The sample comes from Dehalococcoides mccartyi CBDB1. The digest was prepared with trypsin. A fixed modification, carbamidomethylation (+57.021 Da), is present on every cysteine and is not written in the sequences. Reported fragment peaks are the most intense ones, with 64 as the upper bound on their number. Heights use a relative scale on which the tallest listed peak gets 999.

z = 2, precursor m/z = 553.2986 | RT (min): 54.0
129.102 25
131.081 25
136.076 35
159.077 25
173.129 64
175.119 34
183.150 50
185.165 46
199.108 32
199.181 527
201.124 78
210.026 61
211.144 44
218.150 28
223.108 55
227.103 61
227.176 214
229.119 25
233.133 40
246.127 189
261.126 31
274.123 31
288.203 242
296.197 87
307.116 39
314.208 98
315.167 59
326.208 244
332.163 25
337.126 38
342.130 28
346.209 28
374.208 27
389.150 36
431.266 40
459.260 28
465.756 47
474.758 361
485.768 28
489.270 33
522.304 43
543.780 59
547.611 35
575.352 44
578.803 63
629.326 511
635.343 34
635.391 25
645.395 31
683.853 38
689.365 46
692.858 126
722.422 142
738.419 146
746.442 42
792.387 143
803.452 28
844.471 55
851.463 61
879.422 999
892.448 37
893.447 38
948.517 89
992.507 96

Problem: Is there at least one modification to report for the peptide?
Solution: None to report.

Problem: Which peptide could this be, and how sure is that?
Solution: LLSYPEDIR (confident, 99%)

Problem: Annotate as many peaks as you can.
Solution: 175.119 is y1 +R, 288.203 is y2 +I, 629.326 is y5 +PED, 315.167 is y5++, 792.387 is y6 +Y, 879.422 is y7 +S, 992.507 is y8 +L, 227.176 is b2 +LL, 314.208 is b3 +S, 296.197 is b3-H2O, 459.260 is b4-H2O, 199.181 is a2, 173.129 is internal LS-CO, 199.108 is internal PE-CO, 201.124 is internal LS, 227.103 is internal PE, 229.119 is internal DI, 261.126 is internal YP, 342.130 is internal PED, 136.076 is imm Y

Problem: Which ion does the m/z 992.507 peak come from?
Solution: Peak at m/z 992.507, assigned y8: the last 8 residues (LSYPEDIR), charge 1+.